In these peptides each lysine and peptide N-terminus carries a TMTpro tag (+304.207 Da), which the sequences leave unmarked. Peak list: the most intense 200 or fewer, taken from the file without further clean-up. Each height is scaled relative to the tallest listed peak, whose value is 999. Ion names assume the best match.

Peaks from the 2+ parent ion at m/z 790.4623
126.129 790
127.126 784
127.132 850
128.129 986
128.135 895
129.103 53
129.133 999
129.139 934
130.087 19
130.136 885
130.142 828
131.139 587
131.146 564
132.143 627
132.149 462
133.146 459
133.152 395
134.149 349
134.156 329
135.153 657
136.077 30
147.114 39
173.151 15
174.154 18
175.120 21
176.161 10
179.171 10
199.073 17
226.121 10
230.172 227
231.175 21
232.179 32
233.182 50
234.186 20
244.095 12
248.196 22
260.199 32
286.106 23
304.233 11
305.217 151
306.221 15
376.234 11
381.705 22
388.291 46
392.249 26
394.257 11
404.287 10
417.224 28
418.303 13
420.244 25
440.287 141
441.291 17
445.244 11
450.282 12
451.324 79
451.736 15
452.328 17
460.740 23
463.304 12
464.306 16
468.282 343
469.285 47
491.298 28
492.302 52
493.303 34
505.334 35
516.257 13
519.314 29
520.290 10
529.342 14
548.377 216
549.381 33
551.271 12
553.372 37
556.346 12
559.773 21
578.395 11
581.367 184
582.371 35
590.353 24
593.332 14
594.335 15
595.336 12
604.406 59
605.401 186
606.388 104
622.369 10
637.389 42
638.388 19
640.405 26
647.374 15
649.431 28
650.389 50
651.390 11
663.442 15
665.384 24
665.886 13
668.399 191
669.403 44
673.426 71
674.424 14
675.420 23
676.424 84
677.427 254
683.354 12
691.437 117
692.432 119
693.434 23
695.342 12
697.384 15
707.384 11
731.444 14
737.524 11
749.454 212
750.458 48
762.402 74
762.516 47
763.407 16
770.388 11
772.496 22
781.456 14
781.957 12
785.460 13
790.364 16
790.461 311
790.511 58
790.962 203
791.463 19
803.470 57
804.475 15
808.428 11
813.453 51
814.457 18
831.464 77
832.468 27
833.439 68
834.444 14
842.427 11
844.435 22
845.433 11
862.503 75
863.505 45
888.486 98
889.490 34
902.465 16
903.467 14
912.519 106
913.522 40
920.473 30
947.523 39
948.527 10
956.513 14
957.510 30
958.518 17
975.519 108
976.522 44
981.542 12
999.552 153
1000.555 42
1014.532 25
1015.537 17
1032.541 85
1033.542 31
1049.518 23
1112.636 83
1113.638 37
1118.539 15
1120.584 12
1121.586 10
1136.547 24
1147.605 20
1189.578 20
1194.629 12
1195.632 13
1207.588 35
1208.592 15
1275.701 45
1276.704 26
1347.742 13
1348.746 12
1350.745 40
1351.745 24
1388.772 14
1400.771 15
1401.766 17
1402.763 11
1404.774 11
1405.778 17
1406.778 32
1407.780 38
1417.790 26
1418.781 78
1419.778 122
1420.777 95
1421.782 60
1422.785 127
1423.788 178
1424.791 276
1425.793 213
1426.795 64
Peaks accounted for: 451.324 [y1 +K], 548.377 [y2 +P], 605.401 [y3 +G], 692.432 [y4 +S], 749.454 [y5 +G], 912.519 [y6 +Y], 999.552 [y7 +S], 1112.636 [y8 +L], 468.282 [b1 +Y], 581.367 [b2 +L], 668.399 [b3 +S], 831.464 [b4 +Y], 888.486 [b5 +G], 975.519 [b6 +S], 1032.541 [b7 +G], 674.424 [y4-H2O], 731.444 [y5-H2O], 981.542 [y7-H2O], 650.389 [b3-H2O], 813.453 [b4-H2O], 957.510 [b6-H2O], 1014.532 [b7-H2O], 440.287 [a1], 553.372 [a2], 640.405 [a3], 803.470 [a4], 947.523 [a6], 781.456 [parent-H2O^2+], 790.461 [parent^2+], 136.077 [immonium Y], 305.217 [whole tag], 126.129 [reporter], 127.126 [reporter], 127.132 [reporter], 128.129 [reporter], 128.135 [reporter], 129.133 [reporter], 129.139 [reporter], 130.136 [reporter], 130.142 [reporter], 131.139 [reporter], 131.146 [reporter], 132.143 [reporter], 132.149 [reporter], 133.146 [reporter], 133.152 [reporter], 134.149 [reporter], 134.156 [reporter], 135.153 [reporter], 306.221 [whole tag isotope], 441.291 [a1 isotope], 452.328 [y1 isotope], 469.285 [b1 isotope], 549.381 [y2 isotope], 582.371 [b2 isotope], 651.390 [b3-H2O isotope], 669.403 [b3 isotope], 693.434 [y4 isotope], 750.458 [y5 isotope], 781.957 [parent-H2O^2+ isotope], 790.962 [parent^2+ isotope], 791.463 [parent^2+ 2nd isotope], 804.475 [a4 isotope], 814.457 [b4-H2O isotope], 832.468 [b4 isotope], 889.490 [b5 isotope], 913.522 [y6 isotope], 948.527 [a6 isotope], 958.518 [b6-H2O isotope], 976.522 [b6 isotope], 1000.555 [y7 isotope], 1015.537 [b7-H2O isotope], 1033.542 [b7 isotope], 1113.638 [y8 isotope]
Best match: YLSYGSGPK
Match probability: 99%
Alternative assignments: none in contention
Mods: only the fixed ones
Error: +12.5 ppm
Bond coverage: 8 of 8
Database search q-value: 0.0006
Protein: Ubiquitin carboxyl-terminal hydrolase 25 (Usp25, P57080)
Residues: 436-444
Species: Mus musculus
Observed mass: 1578.910 Da
Order taken from the database: none

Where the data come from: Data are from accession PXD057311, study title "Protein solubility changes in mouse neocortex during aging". Species: Mus musculus. Neocortex tissue fractions run on short gels, in-gel trypsin digestion, TMT 18-plex labelling, pooling, basic pH reverse phase fractionation, nano C18 LC-MS/MS (90 min gradient) in data-dependent HCD mode on an Orbitrap. The sample: run type: fraction series; material: neocortex; fraction: basic pH fraction 20. Proteolytic enzyme: trypsin. Measured on Orbitrap Exploris 480 (HCD).